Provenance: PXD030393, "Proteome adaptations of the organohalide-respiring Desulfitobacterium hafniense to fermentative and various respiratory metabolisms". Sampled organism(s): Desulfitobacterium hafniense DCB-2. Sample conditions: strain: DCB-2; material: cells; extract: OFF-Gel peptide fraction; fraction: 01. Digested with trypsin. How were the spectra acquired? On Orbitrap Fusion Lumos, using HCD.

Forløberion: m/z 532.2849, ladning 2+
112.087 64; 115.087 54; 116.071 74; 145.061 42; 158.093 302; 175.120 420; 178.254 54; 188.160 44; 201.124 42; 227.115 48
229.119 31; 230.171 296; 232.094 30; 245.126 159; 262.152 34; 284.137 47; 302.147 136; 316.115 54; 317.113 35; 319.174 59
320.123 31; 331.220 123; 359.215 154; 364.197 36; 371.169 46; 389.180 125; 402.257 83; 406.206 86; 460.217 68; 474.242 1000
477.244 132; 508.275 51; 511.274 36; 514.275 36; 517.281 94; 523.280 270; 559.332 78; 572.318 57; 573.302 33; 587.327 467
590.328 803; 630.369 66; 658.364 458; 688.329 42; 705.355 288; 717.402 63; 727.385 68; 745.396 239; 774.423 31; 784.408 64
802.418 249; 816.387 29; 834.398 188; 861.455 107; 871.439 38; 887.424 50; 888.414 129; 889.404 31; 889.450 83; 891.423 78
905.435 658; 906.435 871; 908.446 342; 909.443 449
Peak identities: 175.120 y1 +R, 262.152 y2 +S, 319.174 y3 +G, 406.206 y4 +S, 477.244 y5 +A, 590.328 y6 +I, 705.355 y7 +D, 359.215 b1 +(+229.16)-E, 474.242 b2 +D, 587.327 b3 +I, 658.364 b4 +A, 745.396 b5 +S, 802.418 b6 +G, 889.450 b7 +S, 158.093 y1-NH3, 245.126 y2-NH3, 302.147 y3-NH3, 389.180 y4-NH3, 460.217 y5-NH3, 572.318 y6-H2O, 573.302 y6-NH3, 688.329 y7-NH3, 727.385 b5-H2O, 784.408 b6-H2O, 871.439 b7-H2O, 331.220 a1, 559.332 a3, 630.369 a4, 717.402 a5, 774.423 a6, 861.455 a7, 523.280 p-H2O++, 145.061 int(SG), 201.124 int(DI-CO), 229.119 int(DI), 232.094 int(SGS), 112.087 imm(R-NH3), 230.171 cleaved tag
Rank 1: (+229.16)-EDIASGSR (confidence 99%)
Mods: a TMT 6/10/11-plex tag on the N-terminus | Formula: C40[13C]4H75N12[15N]O17 | Calculated mass: 1062.5508 Da | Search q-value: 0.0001 | Protein: Dihydroorotase (pyrC, B8FT12) | Species: Desulfitobacterium hafniense | Observed mass: 1062.555 Da